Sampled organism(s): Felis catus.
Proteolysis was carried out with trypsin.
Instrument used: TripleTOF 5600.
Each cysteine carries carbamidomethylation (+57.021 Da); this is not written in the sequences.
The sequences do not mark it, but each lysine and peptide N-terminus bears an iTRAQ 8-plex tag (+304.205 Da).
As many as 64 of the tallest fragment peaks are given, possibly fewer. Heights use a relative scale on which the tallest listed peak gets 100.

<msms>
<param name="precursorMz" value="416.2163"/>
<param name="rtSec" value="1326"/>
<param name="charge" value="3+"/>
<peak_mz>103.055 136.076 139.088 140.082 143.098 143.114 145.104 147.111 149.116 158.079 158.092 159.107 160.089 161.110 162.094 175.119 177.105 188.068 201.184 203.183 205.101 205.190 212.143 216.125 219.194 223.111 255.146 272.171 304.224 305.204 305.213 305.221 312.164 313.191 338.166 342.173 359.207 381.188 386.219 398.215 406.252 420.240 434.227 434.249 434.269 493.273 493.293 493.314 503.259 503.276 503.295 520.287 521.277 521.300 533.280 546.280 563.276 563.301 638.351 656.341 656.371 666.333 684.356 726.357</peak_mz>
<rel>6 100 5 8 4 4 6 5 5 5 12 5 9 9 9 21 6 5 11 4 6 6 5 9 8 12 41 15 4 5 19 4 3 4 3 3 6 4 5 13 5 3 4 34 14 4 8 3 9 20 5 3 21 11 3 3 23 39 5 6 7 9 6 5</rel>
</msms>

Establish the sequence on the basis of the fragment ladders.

From precursor m/z 416.2163 and charge 3+, the neutral mass comes to 1245.627 Da.

Start at 19.018 (water plus a proton) and follow the y series from the C-terminus:
y1 175.119: +156.101 = R
y2 272.171: +97.052 = P
y3 359.207: +87.036 = S
y5 563.301: +204.094 = possibly F + G (order not shown)
y6 726.357: +163.056 = Y
Subtracting the last y ion from MH+: 520.28 = possibly D + T, or E + S, after taking off the terminal +304.21 (order not shown)

From the N-terminus, the b series, with one proton (1.007) as its origin:
b1 434.249: +433.242 = E with the terminal +304.21
b2 521.277: +87.028 = S
b3 684.356: +163.079 = Y

That gives ESY[gap 204.094]SPR; these steps do not settle the rest.

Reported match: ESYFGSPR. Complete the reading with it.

204.094 Da is FG, whose residues add up to 204.090.
Peptide mass: 1245.630 Da (calculated).

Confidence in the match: 0.99
Explained peaks: 175.119 (y1 +R) | 272.171 (y2 +P) | 359.207 (y3 +S) | 563.301 (y5 +FG) | 726.357 (y6 +Y) | 434.249 (b1 +E) | 521.277 (b2 +S) | 684.356 (b3 +Y) | 158.092 (y1-NH3) | 255.146 (y2-NH3) | 342.173 (y3-NH3) | 398.215 (y4-H2O) | 503.276 (b2-H2O) | 666.333 (b3-H2O) | 493.293 (a2) | 136.076 (imm Y) | 305.213 (whole tag)